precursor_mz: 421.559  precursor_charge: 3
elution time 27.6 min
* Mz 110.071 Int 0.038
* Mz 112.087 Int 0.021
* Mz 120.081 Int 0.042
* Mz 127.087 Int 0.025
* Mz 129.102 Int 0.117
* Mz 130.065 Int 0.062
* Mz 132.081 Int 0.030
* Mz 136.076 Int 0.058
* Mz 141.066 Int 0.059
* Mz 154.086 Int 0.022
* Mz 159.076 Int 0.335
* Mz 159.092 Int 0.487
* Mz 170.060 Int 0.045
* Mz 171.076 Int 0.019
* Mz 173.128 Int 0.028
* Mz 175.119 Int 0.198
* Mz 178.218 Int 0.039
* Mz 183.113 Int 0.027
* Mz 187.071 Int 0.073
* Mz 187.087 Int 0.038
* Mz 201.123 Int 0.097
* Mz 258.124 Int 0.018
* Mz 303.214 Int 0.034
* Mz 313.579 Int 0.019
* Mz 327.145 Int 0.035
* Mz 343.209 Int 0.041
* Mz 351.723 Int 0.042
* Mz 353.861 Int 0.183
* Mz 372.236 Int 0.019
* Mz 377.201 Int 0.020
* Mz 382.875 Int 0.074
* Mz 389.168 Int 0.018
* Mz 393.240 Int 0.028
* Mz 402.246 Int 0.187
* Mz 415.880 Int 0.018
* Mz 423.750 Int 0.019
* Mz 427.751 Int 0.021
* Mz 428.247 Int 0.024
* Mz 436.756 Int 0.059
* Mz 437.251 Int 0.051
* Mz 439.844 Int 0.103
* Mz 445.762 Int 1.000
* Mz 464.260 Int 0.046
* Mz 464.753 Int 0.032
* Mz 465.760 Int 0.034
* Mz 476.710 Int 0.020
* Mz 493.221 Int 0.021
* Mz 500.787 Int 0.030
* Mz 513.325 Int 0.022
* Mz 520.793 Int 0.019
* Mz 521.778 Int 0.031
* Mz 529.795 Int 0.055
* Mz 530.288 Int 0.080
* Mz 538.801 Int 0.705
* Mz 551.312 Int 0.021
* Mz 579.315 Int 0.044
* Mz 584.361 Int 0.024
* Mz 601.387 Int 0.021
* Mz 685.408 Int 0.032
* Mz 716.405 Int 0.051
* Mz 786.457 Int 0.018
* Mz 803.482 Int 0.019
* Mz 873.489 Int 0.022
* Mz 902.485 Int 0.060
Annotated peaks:
ion	m/z
y1	175.119
y2	303.214
y5	601.387
y6^2	351.723
y7	803.482
y7^2	402.246
y8^2	445.762
y9^2	538.801
b2	187.071
y4-NH3	513.325
y5-NH3	584.361
y6-NH3	685.408
y6-NH3^2	343.209
y7-NH3	786.457
y7-H2O^2	393.240
y8-NH3	873.489
y8-H2O^2	436.756
y8-NH3^2	437.251
y9-H2O^2	529.795
y9-NH3^2	530.288
a2	159.076
precursor-NH3^3	415.880
AW internal	258.124
immonium R-NH3	112.087
immonium W	159.092
Shortlist:
* DAWSTTAARKR (99%)
Modified residues: none
Share of listed intensity explained: 68%
Cleavages seen: 7 of 10
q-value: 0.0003
Species: Homo sapiens
Residues the ladder does not order: D1-A2, A7-R9

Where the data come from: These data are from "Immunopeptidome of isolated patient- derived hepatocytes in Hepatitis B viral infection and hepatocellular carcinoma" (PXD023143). Derived from Homo sapiens. Experimental condition: extract: HLA-I bound peptides (immunoprecipitation). Keep in mind that nobody digested this sample with a protease before measuring it. Instrument: Orbitrap Fusion Lumos (fragmentation by HCD).